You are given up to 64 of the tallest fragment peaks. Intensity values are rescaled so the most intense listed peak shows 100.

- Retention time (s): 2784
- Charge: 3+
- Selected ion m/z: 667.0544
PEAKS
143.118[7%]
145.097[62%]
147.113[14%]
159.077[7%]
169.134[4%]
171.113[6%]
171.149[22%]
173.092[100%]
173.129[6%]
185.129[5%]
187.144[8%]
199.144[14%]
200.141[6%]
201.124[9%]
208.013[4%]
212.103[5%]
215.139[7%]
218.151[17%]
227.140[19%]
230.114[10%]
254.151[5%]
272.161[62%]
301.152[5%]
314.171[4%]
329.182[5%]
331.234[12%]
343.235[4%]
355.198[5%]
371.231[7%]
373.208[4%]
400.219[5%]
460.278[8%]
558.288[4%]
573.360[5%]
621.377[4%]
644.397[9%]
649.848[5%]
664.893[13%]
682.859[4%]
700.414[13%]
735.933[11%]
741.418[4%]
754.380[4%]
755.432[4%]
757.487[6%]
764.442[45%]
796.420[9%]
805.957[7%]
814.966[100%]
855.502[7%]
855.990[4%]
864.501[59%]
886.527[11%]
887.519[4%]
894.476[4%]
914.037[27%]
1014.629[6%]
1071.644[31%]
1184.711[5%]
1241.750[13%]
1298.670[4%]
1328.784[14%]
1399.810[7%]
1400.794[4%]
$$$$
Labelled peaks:
143.118,internal AV-CO
145.097,a2
147.113,y1
159.077,internal TG
171.113,internal AV
171.149,internal VV-CO
173.092,b2
185.129,internal IA
199.144,internal VV
200.141,y2-H2O
201.124,y2-NH3
212.103,internal TGA-H2O
218.151,y2
230.114,internal TGA
254.151,b3-H2O
272.161,b3
301.152,internal TGAA
314.171,internal EIA
329.182,internal VTGA
331.234,y3
343.235,a4
371.231,b4
460.278,y4
573.360,y5
621.377,y12²⁺
644.397,y6
664.893,y13²⁺
700.414,y14²⁺
735.933,y15²⁺
755.432,y16-H2O²⁺
757.487,y7
764.442,y16²⁺
805.957,y17-H2O²⁺
814.966,y17²⁺
855.502,y18-H2O²⁺
855.990,y18-NH3²⁺
864.501,y18²⁺
886.527,y8
914.037,y19²⁺
1014.629,y9
1071.644,y10
1241.750,y12
1328.784,y13
1399.810,y14
Hits: {"TAVVTGAASGIGKEIALELAK": "confident, 99%"}
PTMs: none
Monoisotopic mass: 1998.1361 Da
Precursor mass error: +2.6 ppm
Explained intensity: 87%
Bond coverage: 18 of 20
Order not shown by the fragments: T1-A2, G10-I11

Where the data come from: organism=Burkholderia sp. H5.7(2011). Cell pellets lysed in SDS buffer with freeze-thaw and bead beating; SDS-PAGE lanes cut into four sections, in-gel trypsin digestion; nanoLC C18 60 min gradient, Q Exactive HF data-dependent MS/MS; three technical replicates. Experimental condition: strain: SRS-46; genome: SAMN08567954; material: cells; treatment: untreated (no uranium); dose: 0 µM uranium; time: 1 day; medium: 4 M medium with 0.04% yeast extract. Enzymatic digestion was performed using trypsin.